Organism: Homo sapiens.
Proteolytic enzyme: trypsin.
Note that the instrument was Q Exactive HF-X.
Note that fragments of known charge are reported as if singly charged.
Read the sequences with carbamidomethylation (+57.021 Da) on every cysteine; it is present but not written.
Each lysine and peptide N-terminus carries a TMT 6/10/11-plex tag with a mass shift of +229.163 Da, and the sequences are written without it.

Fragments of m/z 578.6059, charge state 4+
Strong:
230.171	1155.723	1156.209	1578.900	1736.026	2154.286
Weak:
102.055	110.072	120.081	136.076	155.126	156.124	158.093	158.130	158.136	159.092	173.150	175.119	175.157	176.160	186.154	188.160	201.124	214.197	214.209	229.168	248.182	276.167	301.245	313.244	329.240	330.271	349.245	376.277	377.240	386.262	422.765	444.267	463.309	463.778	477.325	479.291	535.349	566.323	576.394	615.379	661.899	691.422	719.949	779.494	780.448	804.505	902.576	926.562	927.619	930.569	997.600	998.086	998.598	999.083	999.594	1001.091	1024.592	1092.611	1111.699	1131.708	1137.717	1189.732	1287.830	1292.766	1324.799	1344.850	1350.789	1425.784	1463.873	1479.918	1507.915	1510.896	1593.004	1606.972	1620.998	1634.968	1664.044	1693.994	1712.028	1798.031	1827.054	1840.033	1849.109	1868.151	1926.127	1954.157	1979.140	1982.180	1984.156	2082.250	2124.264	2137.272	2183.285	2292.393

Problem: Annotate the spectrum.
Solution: 376.277 y1+, 463.309 y2+, 576.394 y3+, 691.422 y4+, 804.505 y5+, 1024.592 y7+, 1510.896 y9+, 1868.151 y10+, 329.240 b1+, 444.267 b2+, 930.569 b4+, 1287.830 b5+, 1344.850 b6+, 1507.915 b7+, 1620.998 b8+, 1736.026 b9+, 1849.109 b10+, 301.245 a1+, 902.576 a4+, 1479.918 a7+, 1593.004 a8+, 1156.209 parent++, 102.055 immonium E, 136.076 immonium Y, 230.171 cleaved tag

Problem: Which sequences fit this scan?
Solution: VDKEKGYIDLSK
Certainty: 0.99

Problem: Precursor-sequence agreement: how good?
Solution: The deviation from the calculated m/z of 578.6065 is -1.1 ppm.

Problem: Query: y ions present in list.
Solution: y1, y2, y3, y4, y5, y7, y9 and y10.

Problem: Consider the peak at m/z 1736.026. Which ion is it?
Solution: Peak m/z 1736.026 -> b9+: the first 9 residues (VDKEKGYID), charge 1+.